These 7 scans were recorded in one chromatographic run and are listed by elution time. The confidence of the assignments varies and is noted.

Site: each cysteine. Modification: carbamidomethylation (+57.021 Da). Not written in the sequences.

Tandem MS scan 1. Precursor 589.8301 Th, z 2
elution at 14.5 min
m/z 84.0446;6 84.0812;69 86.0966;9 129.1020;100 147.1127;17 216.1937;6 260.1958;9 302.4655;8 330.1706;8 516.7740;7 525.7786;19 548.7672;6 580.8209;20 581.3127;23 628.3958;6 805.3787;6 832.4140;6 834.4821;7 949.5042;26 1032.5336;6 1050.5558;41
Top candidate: KTDTSVRPFK
Match probability: 0.90
Matched intensity: 83%; Cleavages seen: 4 of 9; Taxon: Nasonia vitripennis; Observed mass: 1177.646 Da
Ion assignments: y1-H2O (129.1020); Imm-K-NH3 (84.0812); y9 (1050.5558); y8 (949.5042); prec-NH3^2 (581.3127); prec-H2O^2 (580.8209); y9^2 (525.7786); y1 (147.1127); y7 (834.4821); b9^2 (516.7740); b9 (1032.5336)

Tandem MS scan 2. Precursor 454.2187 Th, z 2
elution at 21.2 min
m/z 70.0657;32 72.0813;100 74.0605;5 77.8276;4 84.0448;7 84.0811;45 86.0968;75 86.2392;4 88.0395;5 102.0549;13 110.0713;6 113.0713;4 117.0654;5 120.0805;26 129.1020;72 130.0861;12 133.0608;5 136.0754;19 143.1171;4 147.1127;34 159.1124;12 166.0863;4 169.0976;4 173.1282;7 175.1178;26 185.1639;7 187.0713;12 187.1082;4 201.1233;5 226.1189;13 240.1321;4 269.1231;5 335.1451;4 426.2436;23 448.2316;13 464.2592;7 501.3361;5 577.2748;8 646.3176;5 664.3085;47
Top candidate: GSVSELCR
Match probability: 0.99
Matched intensity: 48%; Cleavages seen: 5 of 7; Taxon: Nasonia vitripennis; Observed mass: 906.423 Da
Ion assignments: Imm-V (72.0813); Imm-L/I (86.0968); y5 (664.3085); y1 (175.1178); y3 (448.2316); Imm-E (102.0549); b3-H2O (226.1189); int(SV-CO) (159.1124); y4 (577.2748); Imm-E-H2O (84.0448); a2 (117.0654); y2 (335.1451); int(SV) (187.1082); int(SV-H2O) (169.0976)

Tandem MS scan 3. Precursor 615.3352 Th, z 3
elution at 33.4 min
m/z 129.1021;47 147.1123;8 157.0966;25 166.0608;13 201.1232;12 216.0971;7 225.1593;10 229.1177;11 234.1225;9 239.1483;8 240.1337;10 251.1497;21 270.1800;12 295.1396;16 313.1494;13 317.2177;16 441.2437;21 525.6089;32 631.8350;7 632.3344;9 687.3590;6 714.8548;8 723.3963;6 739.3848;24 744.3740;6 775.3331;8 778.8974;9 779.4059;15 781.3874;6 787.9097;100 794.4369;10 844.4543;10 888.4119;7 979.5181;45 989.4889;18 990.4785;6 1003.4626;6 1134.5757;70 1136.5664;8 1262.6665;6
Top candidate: GVIPSQKPQDAYKDGLK
Match probability: 0.99
Matched intensity: 69%; Cleavages seen: 9 of 16; Taxon: Nasonia vitripennis; Observed mass: 1842.984 Da
Ion assignments: y14^2 (787.9097); y10 (1134.5757); a2 (129.1021); y14^3 (525.6089); b2 (157.0966); y13^2 (739.3848); int(PSQK) (441.2437); y3 (317.2177); int(PSQ-H2O) (295.1396); y14-H2O^2+i (779.4059); int(PSQ) (313.1494); b3 (270.1800); y7 (794.4369); y15^2 (844.4543); y14-H2O^2 (778.8974); y11^2+i (632.3344); y1 (147.1123); y11^2 (631.8350); int(SQ) (216.0971); y11 (1262.6665); y6 (723.3963); y12-NH3^2 (687.3590)

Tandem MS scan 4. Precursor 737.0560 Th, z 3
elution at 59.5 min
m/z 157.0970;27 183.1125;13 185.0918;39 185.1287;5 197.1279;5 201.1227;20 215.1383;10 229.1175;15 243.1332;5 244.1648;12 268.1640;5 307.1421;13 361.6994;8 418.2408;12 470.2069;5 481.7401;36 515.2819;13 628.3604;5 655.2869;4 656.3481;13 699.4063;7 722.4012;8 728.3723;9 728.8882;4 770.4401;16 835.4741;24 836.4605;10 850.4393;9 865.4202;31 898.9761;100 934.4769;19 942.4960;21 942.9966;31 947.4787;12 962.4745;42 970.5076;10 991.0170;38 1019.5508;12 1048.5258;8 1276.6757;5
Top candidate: LDPSPAVRPSNLPPLNAYCK
Match probability: 0.99
Matched intensity: 66%; Cleavages seen: 10 of 19; Taxon: Nasonia vitripennis; Observed mass: 2208.146 Da
Ion assignments: y16^2 (898.9761); y8 (962.4745); int(PS) (185.0918); y18^2 (991.0170); y8^2 (481.7401); y7 (865.4202); b18-H2O^2 (942.9966); int(PS-CO) (157.0970); y17^2 (942.4960); a2 (201.1227); b2 (229.1175); y2 (307.1421); b8 (836.4605); y19^2 (1048.5258); int(PAV) (268.1640); y3 (470.2069); y5 (655.2869)
Further peaks fit a co-eluting peptide: KEKEPAEELDAAEAALAAEPK, 3+, precursor 737.38. Ions: y2 (244.1648); b4 (515.2819); y6 (628.3604); y7 (699.4063); y8 (770.4401)

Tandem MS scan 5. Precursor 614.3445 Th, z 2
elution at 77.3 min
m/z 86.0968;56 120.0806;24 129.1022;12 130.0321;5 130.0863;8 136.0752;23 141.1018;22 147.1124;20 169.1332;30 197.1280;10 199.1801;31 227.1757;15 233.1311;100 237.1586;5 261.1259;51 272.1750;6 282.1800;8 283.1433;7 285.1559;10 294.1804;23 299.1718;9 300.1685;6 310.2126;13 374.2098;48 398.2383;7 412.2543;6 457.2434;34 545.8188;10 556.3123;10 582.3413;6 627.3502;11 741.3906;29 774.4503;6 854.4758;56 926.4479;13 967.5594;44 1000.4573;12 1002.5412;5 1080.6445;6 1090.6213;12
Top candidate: M[Oxidation]LLLNAVYFK
Match probability: 0.50
Other possibilities: M[Oxidation]ILLNAVYFK (0.50)
Observed mass: 1226.674 Da
Ion assignments (top candidate): a2 (233.1311); Imm-L/I (86.0968); y7 (854.4758); b2 (261.1259); b3 (374.2098); y8 (967.5594); y3 (457.2434); int(LL-CO) (199.1801); y6 (741.3906); Imm-F (120.0806); Imm-Y (136.0752); y2 (294.1804); y1 (147.1124); int(LL) (227.1757); b3-CH4SO (310.2126); y1-H2O (129.1022); y5 (627.3502); y4 (556.3123); int(NAV) (285.1559); b2-CH4SO (197.1280); int(LNA) (299.1718); y1-NH3 (130.0863); int(LNAV) (398.2383); y9 (1080.6445); int(LLNA) (412.2543); prec-CH4SO^2 (582.3413)

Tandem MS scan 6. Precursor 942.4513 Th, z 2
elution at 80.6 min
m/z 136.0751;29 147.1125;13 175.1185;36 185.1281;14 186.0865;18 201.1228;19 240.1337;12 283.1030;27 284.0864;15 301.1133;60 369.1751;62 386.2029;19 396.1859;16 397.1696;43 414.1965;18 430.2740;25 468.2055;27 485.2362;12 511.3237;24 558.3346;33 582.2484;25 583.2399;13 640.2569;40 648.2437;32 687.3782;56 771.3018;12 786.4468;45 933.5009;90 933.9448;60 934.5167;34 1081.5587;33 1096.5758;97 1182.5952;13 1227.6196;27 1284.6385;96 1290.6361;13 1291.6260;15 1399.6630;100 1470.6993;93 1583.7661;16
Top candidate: QGDIADGMYFVEQGVVR
Match probability: 0.99
Matched intensity: 74%; Cleavages seen: 12 of 16; Observed mass: 1882.888 Da
Ion assignments: y12 (1399.6630); y9 (1096.5758); y11 (1284.6385); y13 (1470.6993); b3 (301.1133); prec-NH3^2 (933.9448); y6 (687.3782); y7 (786.4468); b4-NH3 (397.1696); b7-NH3 (640.2569); y1 (175.1185); y5 (558.3346); Imm-Y (136.0751); b5-NH3 (468.2055); b3-H2O (283.1030); y10 (1227.6196); b6-H2O (582.2484); y4 (430.2740); a4 (386.2029); b4 (414.1965); b2 (186.0865); b4-H2O (396.1859); b3-NH3 (284.0864); int(IA) (185.1281); b6-NH3 (583.2399); b5 (485.2362); b8-NH3 (771.3018)

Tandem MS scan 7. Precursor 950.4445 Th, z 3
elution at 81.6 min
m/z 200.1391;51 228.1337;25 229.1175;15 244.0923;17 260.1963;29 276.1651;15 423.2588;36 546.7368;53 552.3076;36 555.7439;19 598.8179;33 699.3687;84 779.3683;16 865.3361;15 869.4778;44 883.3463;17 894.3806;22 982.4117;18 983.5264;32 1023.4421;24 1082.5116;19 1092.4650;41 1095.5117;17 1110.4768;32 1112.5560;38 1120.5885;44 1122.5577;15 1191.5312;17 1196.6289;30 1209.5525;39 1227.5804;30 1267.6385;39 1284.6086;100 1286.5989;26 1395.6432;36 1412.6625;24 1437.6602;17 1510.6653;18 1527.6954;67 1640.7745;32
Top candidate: NIKM[Oxidation]EFDESVLDQGDENGIFEYIK
Match probability: 0.99
Matched intensity: 77%; Cleavages seen: 16 of 23; Taxon: Nasonia vitripennis; Observed mass: 2848.312 Da
Ion assignments: y11 (1284.6086); y5 (699.3687); y13 (1527.6954); b9-H2O^2 (546.7368); a2 (200.1391); y7 (869.4778); b9-H2O (1092.4650); b10 (1209.5525); y9 (1112.5560); y3 (423.2588); y12-NH3 (1395.6432); y4 (552.3076); y8 (983.5264); b9 (1110.4768); y14 (1640.7745); y10 (1227.5804); y2 (260.1963); b2 (228.1337); y12 (1412.6625); b8 (1023.4421); b9^2 (555.7439); y13-NH3 (1510.6653); b17-NH3^2 (982.4117); int(DQ) (244.0923); b12 (1437.6602); b10-H2O (1191.5312); b6 (779.3683); int(LD) (229.1175)

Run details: organism=Nasonia vitripennis. Proteomic profiling of heads, legs and testes of Nasonia vitripennis males across four successive pupal stages (white, red-eyed white, bicolor, black nymph), with a focus on testis differentiation. Each tissue and stage was sampled as three independent pools of 64 wasps. The protease here was trypsin. Data were collected on Q Exactive HF.